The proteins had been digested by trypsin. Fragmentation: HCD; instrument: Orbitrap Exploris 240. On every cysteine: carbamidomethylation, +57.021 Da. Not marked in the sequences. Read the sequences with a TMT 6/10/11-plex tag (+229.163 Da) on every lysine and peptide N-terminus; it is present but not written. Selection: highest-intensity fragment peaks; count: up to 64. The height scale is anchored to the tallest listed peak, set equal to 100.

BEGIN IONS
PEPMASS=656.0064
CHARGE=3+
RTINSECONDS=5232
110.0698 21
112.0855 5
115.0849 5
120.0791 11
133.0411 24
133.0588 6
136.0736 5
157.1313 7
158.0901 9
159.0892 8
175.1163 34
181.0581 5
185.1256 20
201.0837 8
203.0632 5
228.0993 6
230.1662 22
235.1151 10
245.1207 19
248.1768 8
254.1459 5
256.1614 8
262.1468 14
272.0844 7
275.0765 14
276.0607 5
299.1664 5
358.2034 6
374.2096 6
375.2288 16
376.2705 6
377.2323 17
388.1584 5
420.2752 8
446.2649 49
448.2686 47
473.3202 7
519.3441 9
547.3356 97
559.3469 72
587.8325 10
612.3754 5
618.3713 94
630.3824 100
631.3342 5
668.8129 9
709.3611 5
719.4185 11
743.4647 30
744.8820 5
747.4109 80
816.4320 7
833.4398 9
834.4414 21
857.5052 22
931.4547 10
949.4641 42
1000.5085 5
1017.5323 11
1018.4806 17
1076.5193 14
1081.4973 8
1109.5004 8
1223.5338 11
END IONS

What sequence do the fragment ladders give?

The precursor has m/z 656.0064 and charge 3+, which gives a neutral mass of 1964.997 Da.

The y-ion series, read from the C-terminus, with a start of 19.018 (water plus a proton):
y1 175.1163: +156.0985 = R
y2 262.1468: +87.0305 = S
y3 375.2288: +113.0820 = L/I
y4 446.2649: +71.0361 = A
y5 559.3469: +113.0820 = L/I
y6 630.3824: +71.0355 = A
y7 743.4647: +113.0823 = L/I
y8 857.5052: +114.0405 = N
y9 1017.5323: +160.0271 = C(+57.02)
MH+ exceeds the last y ion by 948.47, corresponding to an unassigned stretch

We read the b series from the N-terminus, starting from a proton (1.007):
b1 377.2323: +376.2250 = F with the terminal +229.16
b2 448.2686: +71.0363 = A
b3 547.3356: +99.0670 = V
b4 618.3713: +71.0357 = A
b5 747.4109: +129.0396 = E
b6 834.4414: +87.0305 = S
b7 949.4641: +115.0227 = D
b8 1109.5004: +160.0363 = C(+57.02)
b9 1223.5338: +114.0334 = N

The matched peptide is FAVAESDCNLAIALSR, calculated mass 1965.019 Da. The masses do not tell L from I, so that choice is not read from the ladders.

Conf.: 0.99
Ions assigned:
mz,ion
112.0855,immonium R-17
120.0791,immonium F
133.0411,immonium C(cam)
157.1313,LA-28 internal
158.0901,y1-17
175.1163,y1
185.1256,LA internal
201.0837,AE internal
203.0632,SD internal
230.1662,tag ion
245.1207,y2-17
256.1614,AIA internal
262.1468,y2
275.0765,CN internal
276.0607,DC internal
299.1664,NLA internal
358.2034,y3-17
375.2288,y3
377.2323,b1
388.1584,CNL internal
420.2752,a2
446.2649,y4
448.2686,b2
519.3441,a3
547.3356,b3
559.3469,y5
612.3754,y6-18
618.3713,b4
630.3824,y6
719.4185,a5
743.4647,y7
747.4109,b5
816.4320,b6-18
834.4414,b6
857.5052,y8
931.4547,b7-18
949.4641,b7
1000.5085,y9-17
1017.5323,y9
1081.4973,a8
1109.5004,b8
1223.5338,b9